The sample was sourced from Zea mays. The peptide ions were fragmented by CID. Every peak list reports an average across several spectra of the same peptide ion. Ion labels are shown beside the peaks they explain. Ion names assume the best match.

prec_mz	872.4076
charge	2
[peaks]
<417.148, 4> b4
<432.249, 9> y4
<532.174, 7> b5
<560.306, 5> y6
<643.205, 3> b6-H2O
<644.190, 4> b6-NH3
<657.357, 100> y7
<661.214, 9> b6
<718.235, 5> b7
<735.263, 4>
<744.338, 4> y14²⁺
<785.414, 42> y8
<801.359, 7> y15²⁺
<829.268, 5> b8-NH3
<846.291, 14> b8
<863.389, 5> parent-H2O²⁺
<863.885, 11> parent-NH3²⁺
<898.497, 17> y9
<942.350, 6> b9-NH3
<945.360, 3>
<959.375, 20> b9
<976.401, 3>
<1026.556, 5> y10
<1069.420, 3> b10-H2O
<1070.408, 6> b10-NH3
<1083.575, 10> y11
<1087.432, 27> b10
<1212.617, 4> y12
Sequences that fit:
1. AANC[Carbamidomethyl]DEGQIQPGASAVR, probability 0.99
Calculated mass: 1742.8006 Da
Cleavages seen: 11 of 16
Order not fixed by the main ion series: G12-A13, S14-R17